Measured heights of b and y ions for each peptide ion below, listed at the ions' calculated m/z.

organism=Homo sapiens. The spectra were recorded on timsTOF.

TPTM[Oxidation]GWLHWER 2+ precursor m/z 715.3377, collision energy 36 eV
304.162 69 y2
447.191 50 b4
490.241 63 y3
627.300 36 y4
690.292 43 b6
740.384 100 y5
803.376 29 b7
940.435 41 b8
983.485 25 y7
1126.514 39 b9
1130.520 35 y8

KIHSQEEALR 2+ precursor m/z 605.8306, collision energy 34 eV
359.240 14 y3
379.245 11 b3
466.277 18 b4
488.283 17 y4
594.336 17 b5
617.325 13 y5
723.378 9 b6
745.384 43 y6
832.416 100 y7
852.421 25 b7
923.458 14 b8
969.475 63 y8
1036.542 30 b9
1082.559 6 y9

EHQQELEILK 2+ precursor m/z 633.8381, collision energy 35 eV
395.167 100 b3
652.269 39 b5
894.395 58 b7
1000.567 27 y8
1007.479 96 b8

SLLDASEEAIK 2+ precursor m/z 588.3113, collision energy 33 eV
260.197 48 y2
331.234 56 y3
429.234 21 b4
460.277 21 y4
589.319 27 y5
676.351 30 y6
716.346 25 b7
747.388 91 y7
845.389 14 b8
862.415 100 y8
975.499 36 y9

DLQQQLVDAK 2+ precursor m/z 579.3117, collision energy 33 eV
218.150 77 y2
229.118 41 b2
333.177 35 y3
357.177 55 b3
432.245 58 y4
485.235 48 b4
545.329 65 y5
613.294 51 b5
673.388 63 y6
726.378 42 b6
801.446 100 y7
929.505 50 y8